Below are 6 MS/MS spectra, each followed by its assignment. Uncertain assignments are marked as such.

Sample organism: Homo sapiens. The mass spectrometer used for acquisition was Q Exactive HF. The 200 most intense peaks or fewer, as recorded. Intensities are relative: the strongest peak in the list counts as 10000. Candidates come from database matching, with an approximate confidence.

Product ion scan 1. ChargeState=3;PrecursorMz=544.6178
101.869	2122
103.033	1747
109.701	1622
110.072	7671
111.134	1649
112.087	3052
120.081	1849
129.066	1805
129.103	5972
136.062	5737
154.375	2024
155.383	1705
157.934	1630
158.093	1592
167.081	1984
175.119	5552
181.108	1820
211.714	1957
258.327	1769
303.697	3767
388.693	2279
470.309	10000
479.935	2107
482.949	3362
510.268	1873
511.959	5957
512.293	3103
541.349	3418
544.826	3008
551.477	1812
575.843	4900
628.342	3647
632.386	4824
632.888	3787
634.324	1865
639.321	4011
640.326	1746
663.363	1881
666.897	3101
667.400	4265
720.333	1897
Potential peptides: not identified
Observed mass: 1630.832 Da

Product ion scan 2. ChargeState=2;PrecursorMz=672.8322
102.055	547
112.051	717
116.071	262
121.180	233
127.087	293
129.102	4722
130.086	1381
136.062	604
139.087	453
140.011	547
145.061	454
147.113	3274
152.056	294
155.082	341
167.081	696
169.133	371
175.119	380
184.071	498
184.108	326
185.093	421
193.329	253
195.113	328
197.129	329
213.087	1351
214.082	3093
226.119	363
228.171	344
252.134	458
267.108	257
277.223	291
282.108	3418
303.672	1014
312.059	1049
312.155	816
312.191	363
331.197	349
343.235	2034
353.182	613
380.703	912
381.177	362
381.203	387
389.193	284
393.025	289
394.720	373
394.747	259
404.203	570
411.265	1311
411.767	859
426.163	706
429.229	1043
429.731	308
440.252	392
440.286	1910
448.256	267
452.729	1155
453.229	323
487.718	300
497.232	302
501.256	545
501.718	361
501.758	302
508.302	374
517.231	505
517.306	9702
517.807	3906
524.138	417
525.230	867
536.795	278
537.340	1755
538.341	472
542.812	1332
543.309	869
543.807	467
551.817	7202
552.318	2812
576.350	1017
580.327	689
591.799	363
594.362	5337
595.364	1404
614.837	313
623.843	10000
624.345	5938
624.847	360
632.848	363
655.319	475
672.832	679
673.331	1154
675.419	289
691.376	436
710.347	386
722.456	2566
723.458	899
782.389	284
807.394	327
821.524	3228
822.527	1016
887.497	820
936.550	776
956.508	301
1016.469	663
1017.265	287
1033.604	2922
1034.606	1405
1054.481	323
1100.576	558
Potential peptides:
* SGS[Phospho]PDVKGPPPVK (high)
Observed mass: 1343.650 Da
Order not shown by the fragments: S1-G2, P11-V12
Peak assignments:
623.84,precursor-H3PO4^2
517.31,y_10^2
551.82,y_11-H3PO4^2
624.35,precursor-H3PO4^2 isotope
594.36,y_6
129.10,y_1-H2O
517.81,y_10^2 isotope
147.11,y_1
821.52,y_8
214.08,b_3-H3PO4
1033.60,y_10
552.32,y_11-H3PO4^2 isotope
722.46,y_7
343.24,y_3
440.29,y_4
537.34,y_5
1034.61,y_10 isotope
595.36,y_6 isotope
130.09,y_1-NH3
213.09,internal PD
411.27,y_8^2
452.73,b_10-H3PO4^2
312.06,b_3
822.53,y_8 isotope
723.46,y_7 isotope
525.23,b_6-H3PO4
411.77,y_8^2 isotope
312.16,internal PDV
936.55,y_9
426.16,b_5-H3PO4
580.33,y_12-H3PO4^2
672.83,precursor^2
404.20,b_9-H3PO4^2
1100.58,b_12-H3PO4
501.26,b_11-H3PO4^2
538.34,y_5 isotope
252.13,internal GPP
145.06,b_2
185.09,internal PD-CO
524.14,b_5
440.25,internal PDVK
710.35,b_8-H3PO4
508.30,y_10-H2O^2
169.13,internal PV-CO
591.80,y_11-H2O^2
501.72,b_10^2
624.85,precursor-H3PO4^2 2nd isotope
228.17,y_2-H2O
155.08,internal GP
197.13,internal PV
195.11,internal PP
807.39,b_9-H3PO4
453.23,b_10-H3PO4^2 isotope
501.76,b_11-H3PO4^2 isotope
127.09,internal GP-CO

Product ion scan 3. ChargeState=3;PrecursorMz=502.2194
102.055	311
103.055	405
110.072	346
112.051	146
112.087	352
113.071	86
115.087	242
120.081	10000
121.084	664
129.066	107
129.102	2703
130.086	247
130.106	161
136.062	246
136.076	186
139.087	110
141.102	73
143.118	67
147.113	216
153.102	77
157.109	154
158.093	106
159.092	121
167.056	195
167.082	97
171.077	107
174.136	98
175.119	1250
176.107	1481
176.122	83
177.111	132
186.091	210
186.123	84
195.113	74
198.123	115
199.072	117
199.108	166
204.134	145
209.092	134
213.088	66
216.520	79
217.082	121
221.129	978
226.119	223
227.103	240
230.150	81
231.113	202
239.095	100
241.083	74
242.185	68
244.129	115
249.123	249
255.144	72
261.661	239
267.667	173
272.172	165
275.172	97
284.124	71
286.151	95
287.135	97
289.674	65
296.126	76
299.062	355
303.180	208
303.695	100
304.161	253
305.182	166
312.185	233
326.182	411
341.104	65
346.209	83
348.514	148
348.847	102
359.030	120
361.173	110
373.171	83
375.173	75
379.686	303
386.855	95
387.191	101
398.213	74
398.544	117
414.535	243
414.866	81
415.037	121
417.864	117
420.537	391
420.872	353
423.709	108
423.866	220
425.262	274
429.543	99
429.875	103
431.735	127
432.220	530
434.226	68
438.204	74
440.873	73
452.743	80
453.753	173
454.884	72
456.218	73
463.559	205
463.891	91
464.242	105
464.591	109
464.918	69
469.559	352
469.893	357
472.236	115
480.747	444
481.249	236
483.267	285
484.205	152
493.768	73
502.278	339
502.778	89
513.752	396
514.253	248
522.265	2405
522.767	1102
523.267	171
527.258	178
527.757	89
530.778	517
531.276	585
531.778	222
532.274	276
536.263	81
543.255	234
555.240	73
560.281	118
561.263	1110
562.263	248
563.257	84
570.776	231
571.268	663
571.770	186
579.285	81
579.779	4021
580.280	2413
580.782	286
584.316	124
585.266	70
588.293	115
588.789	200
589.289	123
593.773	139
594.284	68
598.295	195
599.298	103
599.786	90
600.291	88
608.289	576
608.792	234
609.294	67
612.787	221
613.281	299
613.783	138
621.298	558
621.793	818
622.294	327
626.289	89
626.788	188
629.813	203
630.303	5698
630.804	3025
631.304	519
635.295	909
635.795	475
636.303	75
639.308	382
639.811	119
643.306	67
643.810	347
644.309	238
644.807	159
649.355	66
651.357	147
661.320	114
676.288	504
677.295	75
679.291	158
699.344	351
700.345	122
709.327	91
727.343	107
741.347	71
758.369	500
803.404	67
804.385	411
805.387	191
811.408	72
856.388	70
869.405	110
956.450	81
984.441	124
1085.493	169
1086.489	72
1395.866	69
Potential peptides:
* FTDT[Phospho]RKDEQER (high)
Observed mass: 1503.636 Da
Order not shown by the fragments: D3-T4
Peak assignments:
120.08,immonium F
630.30,y_10-H3PO4^2
579.78,y_9-H3PO4^2
630.80,y_10-H3PO4^2 isotope
580.28,y_9-H3PO4^2 isotope
522.27,y_8-H3PO4^2
175.12,y_1
561.26,y_4
522.77,y_8-H3PO4^2 isotope
221.13,a_2
121.08,immonium F isotope
432.22,y_3
631.30,y_10-H3PO4^2 2nd isotope
676.29,y_5
480.75,y_7^2
804.39,y_6
469.89,precursor-H3PO4^3 isotope
112.09,immonium R-NH3
469.56,precursor-H3PO4^3
102.06,immonium E
580.78,y_9-H3PO4^2 2nd isotope
304.16,y_2
249.12,b_2
562.26,y_4 isotope
481.25,y_7^2 isotope
543.26,y_4-H2O
231.11,b_2-H2O
805.39,y_6 isotope
523.27,y_8-H3PO4^2 2nd isotope
679.29,y_10^2
157.11,y_1-H2O
217.08,internal TD
199.07,internal TD-H2O
244.13,internal KD
472.24,y_7-NH3^2
423.71,b_7-H3PO4^2
158.09,y_1-NH3
287.14,y_2-NH3
286.15,y_2-H2O
563.26,y_4 2nd isotope
176.12,y_1 isotope
373.17,internal KDE
677.30,y_5 isotope

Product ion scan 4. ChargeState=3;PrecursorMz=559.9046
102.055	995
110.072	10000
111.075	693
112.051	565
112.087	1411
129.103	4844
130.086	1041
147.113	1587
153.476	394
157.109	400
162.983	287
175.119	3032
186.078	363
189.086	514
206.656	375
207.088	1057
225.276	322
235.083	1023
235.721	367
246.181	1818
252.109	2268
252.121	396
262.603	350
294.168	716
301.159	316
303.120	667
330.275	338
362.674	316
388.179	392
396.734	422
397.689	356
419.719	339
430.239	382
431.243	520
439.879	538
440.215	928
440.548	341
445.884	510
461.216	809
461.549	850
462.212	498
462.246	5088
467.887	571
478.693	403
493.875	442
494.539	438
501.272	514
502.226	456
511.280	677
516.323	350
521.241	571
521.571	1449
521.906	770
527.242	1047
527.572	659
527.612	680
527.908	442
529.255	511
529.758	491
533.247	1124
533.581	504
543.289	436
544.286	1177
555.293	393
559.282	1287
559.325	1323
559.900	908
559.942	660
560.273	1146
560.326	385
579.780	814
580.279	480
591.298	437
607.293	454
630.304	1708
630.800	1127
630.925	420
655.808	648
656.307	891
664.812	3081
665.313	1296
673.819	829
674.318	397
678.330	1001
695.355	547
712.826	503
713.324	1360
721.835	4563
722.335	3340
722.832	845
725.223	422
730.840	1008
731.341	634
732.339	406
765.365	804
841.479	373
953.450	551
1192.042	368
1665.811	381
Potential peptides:
* HNS[Phospho]TTSSTSSGGYRR (high)
Observed mass: 1676.692 Da
Order not shown by the fragments: H1-N2, S6-S9, S10-R14
Peak assignments:
110.07,immonium H
721.84,y_14-H3PO4^2
722.34,y_14-H3PO4^2 isotope
664.81,y_13-H3PO4^2
175.12,y_1
252.11,b_2
630.30,y_12^2
112.09,immonium R-NH3
665.31,y_13-H3PO4^2 isotope
630.80,y_12^2 isotope
527.24,precursor-H3PO4^3
235.08,b_2-NH3
678.33,y_6-NH3
559.90,precursor^3
722.83,y_14-H3PO4^2 2nd isotope
579.78,y_11^2
765.37,y_7-NH3
111.08,immonium H isotope
527.57,precursor-H3PO4^3 isotope
953.45,y_9-NH3
695.36,y_6
529.26,y_10^2
529.76,y_10^2 isotope
580.28,y_11^2 isotope
527.91,precursor-H3PO4^3 2nd isotope
591.30,y_5-NH3
157.11,y_1-H2O

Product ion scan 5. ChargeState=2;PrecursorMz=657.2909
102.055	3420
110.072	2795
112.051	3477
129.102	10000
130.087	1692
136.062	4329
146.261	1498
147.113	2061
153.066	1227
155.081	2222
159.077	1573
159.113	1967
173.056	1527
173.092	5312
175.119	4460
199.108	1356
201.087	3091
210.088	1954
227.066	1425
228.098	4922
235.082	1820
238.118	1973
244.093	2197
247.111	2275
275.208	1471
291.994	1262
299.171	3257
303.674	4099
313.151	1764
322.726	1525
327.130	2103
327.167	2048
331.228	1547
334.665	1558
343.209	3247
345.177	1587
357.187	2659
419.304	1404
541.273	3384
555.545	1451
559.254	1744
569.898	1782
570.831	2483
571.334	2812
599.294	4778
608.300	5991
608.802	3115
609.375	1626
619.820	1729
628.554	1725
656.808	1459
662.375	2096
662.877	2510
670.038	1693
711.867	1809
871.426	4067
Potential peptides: not identified
Observed mass: 1312.567 Da

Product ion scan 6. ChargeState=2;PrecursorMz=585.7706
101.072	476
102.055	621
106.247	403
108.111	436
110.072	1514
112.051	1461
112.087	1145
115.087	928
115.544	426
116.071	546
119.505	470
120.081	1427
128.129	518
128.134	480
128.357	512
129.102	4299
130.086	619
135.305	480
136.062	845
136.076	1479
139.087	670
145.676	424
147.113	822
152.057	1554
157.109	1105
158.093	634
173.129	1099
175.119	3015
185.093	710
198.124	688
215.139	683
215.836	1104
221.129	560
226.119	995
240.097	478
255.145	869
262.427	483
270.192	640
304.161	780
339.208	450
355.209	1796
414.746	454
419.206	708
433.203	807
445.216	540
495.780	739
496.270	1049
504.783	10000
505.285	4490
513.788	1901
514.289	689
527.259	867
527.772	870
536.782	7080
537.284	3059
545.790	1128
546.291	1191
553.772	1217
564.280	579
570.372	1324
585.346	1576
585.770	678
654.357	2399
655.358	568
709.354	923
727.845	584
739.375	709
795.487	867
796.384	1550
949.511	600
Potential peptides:
* RISLS[Phospho]DM[Oxidation]PR (low)
* RIS[Phospho]LSDM[Oxidation]PR (low)
Observed mass: 1169.527 Da
Peak assignments (first sequence):
536.78,precursor-H3PO4^2
537.28,precursor-H3PO4^2 isotope
175.12,y_1
654.36,b_6-H3PO4
355.21,y_3-CH4SO
553.77,precursor-CH4SO^2
112.09,immonium R-NH3
157.11,y_1-H2O
255.15,y_2-NH3
419.21,y_3
585.77,precursor^2
270.19,b_2
158.09,y_1-NH3
655.36,b_6-H3PO4 isotope
339.21,b_3-H2O